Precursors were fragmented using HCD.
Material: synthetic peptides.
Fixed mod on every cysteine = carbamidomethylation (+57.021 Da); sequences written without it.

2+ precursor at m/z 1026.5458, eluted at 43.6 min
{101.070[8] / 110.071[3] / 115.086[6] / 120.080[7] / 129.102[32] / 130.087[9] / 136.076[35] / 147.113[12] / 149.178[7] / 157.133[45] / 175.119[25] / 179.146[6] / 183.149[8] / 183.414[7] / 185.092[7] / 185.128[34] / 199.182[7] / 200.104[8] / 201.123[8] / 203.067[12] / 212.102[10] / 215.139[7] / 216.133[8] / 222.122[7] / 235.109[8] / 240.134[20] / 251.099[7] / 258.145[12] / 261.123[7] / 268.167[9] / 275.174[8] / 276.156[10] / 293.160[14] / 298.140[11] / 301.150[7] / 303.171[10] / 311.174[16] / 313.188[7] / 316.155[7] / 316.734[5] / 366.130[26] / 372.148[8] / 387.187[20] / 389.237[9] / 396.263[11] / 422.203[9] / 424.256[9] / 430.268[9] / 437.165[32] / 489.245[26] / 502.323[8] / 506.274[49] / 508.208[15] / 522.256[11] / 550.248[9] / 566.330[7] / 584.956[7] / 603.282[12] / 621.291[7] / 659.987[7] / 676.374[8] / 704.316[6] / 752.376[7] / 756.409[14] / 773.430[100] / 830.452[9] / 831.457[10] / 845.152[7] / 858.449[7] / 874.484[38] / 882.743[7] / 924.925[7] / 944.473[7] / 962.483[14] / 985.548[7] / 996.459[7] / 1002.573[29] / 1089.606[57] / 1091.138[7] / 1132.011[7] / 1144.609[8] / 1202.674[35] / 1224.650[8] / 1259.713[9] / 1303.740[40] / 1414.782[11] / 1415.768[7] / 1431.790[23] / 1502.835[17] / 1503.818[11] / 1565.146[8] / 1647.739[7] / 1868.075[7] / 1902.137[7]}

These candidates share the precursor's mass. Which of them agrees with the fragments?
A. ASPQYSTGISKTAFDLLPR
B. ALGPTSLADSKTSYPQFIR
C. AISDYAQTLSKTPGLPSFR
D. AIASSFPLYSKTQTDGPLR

C

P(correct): 0.99
Assigned peaks: immonium Q at 101.07 | immonium F at 120.08 | immonium Y at 136.08 | a(2)+ at 157.13 | y(1)+ at 175.12 | int PS at 185.09 | b(2)+ at 185.13 | int AQ at 200.10 | int IS at 201.12 | int SD at 203.07 | int TL at 215.14 | int SK at 216.13 | int YA at 235.11 | int PGL at 268.17 | int AQT at 301.15 | int SDY at 366.13 | b(4)+ at 387.19 | int TLSK at 430.27 | int SDYA at 437.17 | y(4)-NH3+ at 489.25 | y(4)+ at 506.27 | a(5)+ at 522.26 | b(5)+ at 550.25 | b(6)-H2O+ at 603.28 | b(6)+ at 621.29 | y(6)+ at 676.37 | y(7)-NH3+ at 756.41 | y(7)+ at 773.43 | y(8)+ at 874.48 | y(9)-NH3+ at 985.55 | y(9)+ at 1002.57 | y(10)+ at 1089.61 | y(11)+ at 1202.67 | y(12)+ at 1303.74 | y(13)-NH3+ at 1414.78 | y(13)+ at 1431.79 | y(14)+ at 1502.84